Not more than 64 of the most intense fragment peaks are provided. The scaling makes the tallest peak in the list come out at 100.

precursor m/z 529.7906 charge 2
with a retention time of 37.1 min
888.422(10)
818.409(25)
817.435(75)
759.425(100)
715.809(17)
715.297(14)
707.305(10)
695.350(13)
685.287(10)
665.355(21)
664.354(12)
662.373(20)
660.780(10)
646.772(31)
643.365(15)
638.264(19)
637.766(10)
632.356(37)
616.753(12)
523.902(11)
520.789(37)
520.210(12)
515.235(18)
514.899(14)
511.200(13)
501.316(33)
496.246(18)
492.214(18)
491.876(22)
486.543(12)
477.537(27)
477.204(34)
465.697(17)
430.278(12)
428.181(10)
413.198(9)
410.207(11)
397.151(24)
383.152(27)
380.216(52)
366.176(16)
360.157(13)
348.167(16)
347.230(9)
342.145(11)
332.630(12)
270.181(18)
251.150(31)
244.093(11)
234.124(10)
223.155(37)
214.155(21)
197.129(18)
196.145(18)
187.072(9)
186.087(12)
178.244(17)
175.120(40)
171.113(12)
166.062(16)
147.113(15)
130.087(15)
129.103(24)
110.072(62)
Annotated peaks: y1 (175.120), a2 (214.155), b4-NH3 (410.207), y4 (430.278), y5 (501.316), prec-H2O²⁺ (520.789), y6 (632.356), y8 (817.435)
Assignment: QIGQMAAAIR
Confidence: 90%
Competing matches: ADIPTDVTVK, 5%
Modifications: none | Chemical formula: C44H79N15O13S | Monoisotopic mass: 1057.5702 Da | Error: -3.4 ppm | Backbone bonds with an ion: 5 of 9 | Observed mass: 1057.567 Da

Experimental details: In terms of species, the sample is from Moorella thermoacetica ATCC 39073. Conditions of this sample: strain: ATCC 39073. Proteins were proteolysed with trypsin. Fragmentation: HCD; instrument: Orbitrap Fusion Lumos.